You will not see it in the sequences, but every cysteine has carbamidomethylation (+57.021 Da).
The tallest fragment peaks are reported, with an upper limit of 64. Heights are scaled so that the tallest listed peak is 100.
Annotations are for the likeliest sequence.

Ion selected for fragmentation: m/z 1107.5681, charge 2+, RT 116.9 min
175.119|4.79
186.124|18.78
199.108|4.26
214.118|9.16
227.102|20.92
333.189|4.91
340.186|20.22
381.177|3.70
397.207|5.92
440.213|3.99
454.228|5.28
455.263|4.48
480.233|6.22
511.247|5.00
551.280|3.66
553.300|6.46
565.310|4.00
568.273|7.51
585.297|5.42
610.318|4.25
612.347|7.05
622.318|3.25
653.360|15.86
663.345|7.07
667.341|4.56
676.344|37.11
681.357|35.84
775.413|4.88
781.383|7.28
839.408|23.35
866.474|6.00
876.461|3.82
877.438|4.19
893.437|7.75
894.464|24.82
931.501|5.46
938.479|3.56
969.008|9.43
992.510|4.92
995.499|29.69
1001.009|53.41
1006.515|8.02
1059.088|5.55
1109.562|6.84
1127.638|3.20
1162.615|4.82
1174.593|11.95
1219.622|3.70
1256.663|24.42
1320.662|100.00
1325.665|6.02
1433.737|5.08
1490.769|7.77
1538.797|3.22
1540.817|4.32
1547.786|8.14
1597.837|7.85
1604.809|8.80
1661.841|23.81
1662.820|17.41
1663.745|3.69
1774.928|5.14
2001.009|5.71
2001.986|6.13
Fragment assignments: 175.12 -> y1, 333.19 -> y3, 676.34 -> y6, 839.41 -> y7, 938.48 -> y8, 995.50 -> y9, 1320.66 -> y12, 1433.74 -> y13, 1490.77 -> y14, 1547.79 -> y15, 1604.81 -> y16, 1661.84 -> y17, 1774.93 -> y18, 2001.01 -> y20, 1001.01 -> y20^2, 214.12 -> b2, 440.21 -> b4, 553.30 -> b5, 610.32 -> b6, 667.34 -> b7, 781.38 -> b9, 894.46 -> b10, 1219.62 -> b13, 1538.80 -> b16, 612.35 -> y6-CH4SO, 775.41 -> y7-CH4SO, 931.50 -> y9-CH4SO, 1256.66 -> y12-CH4SO, 1540.82 -> y16-CH4SO, 1597.84 -> y17-CH4SO, 969.01 -> y20-CH4SO^2, 992.51 -> y20-NH3^2, 876.46 -> b10-H2O, 877.44 -> b10-NH3, 186.12 -> a2, 866.47 -> a10, 199.11 -> int PE-CO, 227.10 -> int PE, 340.19 -> int PEL, 397.21 -> int PELG, 454.23 -> int PELGG
Best match: NVPELGGGGLPDIGVYPVM[+15.9949]GTR
ID confidence: 99%
Modifications: oxidation on M19 | Chemical formula: C97H156N26O31S | Bonds covered: 14 of 21 | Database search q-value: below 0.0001 | Observed mass: 2213.122 Da

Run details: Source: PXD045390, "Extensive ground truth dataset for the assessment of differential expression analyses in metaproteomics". The digestion used trypsin. Run on Orbitrap Exploris 480, fragmented with HCD.